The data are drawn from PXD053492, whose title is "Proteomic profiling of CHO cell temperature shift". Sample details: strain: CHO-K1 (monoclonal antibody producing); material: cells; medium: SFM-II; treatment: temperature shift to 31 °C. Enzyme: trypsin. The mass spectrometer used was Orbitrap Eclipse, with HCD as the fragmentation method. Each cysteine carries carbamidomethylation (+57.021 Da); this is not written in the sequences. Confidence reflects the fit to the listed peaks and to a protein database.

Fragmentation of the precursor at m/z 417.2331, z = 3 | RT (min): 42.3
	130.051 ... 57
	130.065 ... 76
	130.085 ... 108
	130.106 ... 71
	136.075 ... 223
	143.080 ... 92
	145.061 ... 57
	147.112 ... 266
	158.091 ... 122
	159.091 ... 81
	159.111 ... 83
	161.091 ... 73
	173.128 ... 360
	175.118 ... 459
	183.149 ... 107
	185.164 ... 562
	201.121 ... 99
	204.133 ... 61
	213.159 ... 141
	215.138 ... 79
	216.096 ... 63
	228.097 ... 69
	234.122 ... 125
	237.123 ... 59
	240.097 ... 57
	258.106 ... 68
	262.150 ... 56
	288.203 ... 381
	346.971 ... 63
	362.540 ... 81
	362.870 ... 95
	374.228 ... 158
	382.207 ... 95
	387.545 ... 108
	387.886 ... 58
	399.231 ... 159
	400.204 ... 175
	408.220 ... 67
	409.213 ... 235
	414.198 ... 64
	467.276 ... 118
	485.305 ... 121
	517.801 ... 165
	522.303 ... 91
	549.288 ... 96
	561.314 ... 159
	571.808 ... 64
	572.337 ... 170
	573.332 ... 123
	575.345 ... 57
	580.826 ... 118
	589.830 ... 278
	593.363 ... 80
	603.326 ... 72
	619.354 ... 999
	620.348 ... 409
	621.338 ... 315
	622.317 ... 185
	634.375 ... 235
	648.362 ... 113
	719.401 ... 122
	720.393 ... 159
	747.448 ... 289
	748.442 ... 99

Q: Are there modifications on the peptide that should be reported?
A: No modifications to list.

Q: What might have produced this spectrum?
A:
  AGSTSVKPIFSR, probability 99%

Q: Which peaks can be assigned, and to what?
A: 158.09 (y1-17), 175.12 (y1), 216.10 (b3), 262.15 (y2), 374.23 (y6^2+), 409.21 (y3), 467.28 (y8^2+), 517.80 (y9^2+), 522.30 (y4), 561.31 (y10^2+), 580.83 (y11-18^2+), 589.83 (y11^2+), 619.35 (y5), 747.45 (y6)

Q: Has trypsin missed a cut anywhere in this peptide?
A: No site was missed.

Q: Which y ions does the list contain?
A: y1, y2, y3, y4, y5, y6, y8, y9, y10 and y11.